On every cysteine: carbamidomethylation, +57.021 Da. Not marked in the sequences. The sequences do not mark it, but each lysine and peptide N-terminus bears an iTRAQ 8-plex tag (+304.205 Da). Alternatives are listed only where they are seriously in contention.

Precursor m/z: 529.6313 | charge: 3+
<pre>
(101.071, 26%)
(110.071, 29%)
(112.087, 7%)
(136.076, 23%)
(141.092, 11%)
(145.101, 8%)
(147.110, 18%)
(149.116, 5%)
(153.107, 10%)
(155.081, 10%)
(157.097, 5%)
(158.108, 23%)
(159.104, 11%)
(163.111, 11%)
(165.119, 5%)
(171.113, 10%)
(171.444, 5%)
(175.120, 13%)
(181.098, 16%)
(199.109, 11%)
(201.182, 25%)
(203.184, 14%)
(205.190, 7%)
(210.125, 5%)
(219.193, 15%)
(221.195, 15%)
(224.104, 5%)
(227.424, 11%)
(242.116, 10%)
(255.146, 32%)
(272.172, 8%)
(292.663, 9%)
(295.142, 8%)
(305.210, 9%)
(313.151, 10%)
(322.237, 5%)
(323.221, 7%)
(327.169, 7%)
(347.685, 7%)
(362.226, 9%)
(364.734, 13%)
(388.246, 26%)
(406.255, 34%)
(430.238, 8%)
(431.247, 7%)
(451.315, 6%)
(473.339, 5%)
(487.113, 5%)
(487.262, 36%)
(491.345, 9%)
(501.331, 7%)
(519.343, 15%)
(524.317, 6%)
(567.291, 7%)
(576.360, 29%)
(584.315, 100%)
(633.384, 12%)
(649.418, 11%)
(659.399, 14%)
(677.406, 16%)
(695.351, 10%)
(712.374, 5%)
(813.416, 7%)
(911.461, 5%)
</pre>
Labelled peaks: 101.07 = imm. Q, 112.09 = imm. R-NH3, 155.08 = internal PG, 171.11 = internal LG, 175.12 = y1, 181.10 = internal TP-H2O, 199.11 = internal TP, 255.15 = y2-NH3, 272.17 = y2, 292.66 = y6^2, 305.21 = cleaved tag, 313.15 = internal PGSA, 347.69 = y7-H2O^2, 406.26 = b1, 430.24 = y4, 487.26 = y5, 491.35 = a2, 501.33 = b2-H2O, 519.34 = b2, 567.29 = y6-NH3, 576.36 = b3, 584.32 = y6, 649.42 = a4, 659.40 = b4-H2O, 677.41 = b4, 695.35 = y7-NH3, 712.37 = y7, 813.42 = y8
Best hit: TLGTPTQPGSAPR
Reliability: confident
Chemical formula: C61[13C]7H115N20[15N]O22; Calculated mass: 1585.8731 Da; Precursor error: -0.6 ppm; Intensity explained: 55%; Residues the ladder does not order: S10-A11

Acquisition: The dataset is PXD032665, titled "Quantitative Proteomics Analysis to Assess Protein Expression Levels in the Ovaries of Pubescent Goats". The sample was obtained from Capra hircus. The sample: strain: Anhui white goat; material: ovary; itraq mix: prepubertal and pubertal ovaries. Digested with trypsin. The experiment used Q Exactive HF as its mass spectrometer.